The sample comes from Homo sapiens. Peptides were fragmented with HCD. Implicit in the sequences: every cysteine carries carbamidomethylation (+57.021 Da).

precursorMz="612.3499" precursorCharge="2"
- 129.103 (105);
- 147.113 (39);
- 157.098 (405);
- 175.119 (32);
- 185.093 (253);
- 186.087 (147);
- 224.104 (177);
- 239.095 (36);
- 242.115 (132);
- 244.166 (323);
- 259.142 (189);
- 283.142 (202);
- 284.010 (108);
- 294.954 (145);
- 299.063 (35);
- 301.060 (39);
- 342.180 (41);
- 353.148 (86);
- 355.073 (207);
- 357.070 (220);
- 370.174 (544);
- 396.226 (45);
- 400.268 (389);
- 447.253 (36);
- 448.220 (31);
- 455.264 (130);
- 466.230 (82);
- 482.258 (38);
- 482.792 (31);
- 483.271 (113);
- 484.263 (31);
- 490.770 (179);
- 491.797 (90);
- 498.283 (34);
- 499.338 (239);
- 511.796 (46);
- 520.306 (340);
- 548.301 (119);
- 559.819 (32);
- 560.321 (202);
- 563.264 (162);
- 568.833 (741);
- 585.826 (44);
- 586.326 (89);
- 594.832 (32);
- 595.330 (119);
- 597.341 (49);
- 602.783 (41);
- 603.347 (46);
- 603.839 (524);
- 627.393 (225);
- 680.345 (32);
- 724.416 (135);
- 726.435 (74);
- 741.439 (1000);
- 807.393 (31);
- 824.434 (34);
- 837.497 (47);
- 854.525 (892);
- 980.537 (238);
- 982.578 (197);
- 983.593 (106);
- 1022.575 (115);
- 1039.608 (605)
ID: SPGQINQVRPK
Certainty: secure, 99%
Alternatives: none in contention
PTMs: none
Formula: C52H90N18O16
Precursor error: +5.7 ppm
Matched intensity: 81%
Protein match: Protein Mdm4 (MDM4, O15151)
Location: 20-30
Species: Homo sapiens
Observed mass: 1222.685 Da
Marked peaks: 741.439 y6 | 854.525 y7 | 568.833 y10++ | 1039.608 y9 | 370.174 b4 | 603.839 p-NH3++ | 157.098 a2 | 400.268 y3 | 520.306 y9++ | 244.166 y2 | 185.093 b2 | 499.338 y4 | 980.537 b9 | 627.393 y5 | 283.142 internal-PGQ | 560.321 y10-NH3++ | 982.578 y8 | 490.770 b9++ | 224.104 b3-H2O | 186.087 internal-GQ | 724.416 y6-NH3 | 242.115 b3 | 455.264 internal-INQV | 1022.575 y9-NH3 | 129.103 y1-H2O | 491.797 y8++ | 353.148 b4-NH3 | 466.230 b5-NH3 | 837.497 y7-NH3 | 511.796 y9-NH3++ | 603.347 p-H2O++ | 396.226 internal-PGQI | 342.180 a4 | 147.113 y1 | 482.258 b9-NH3++ | 498.283 internal-NQVR | 824.434 b8 | 807.393 b8-NH3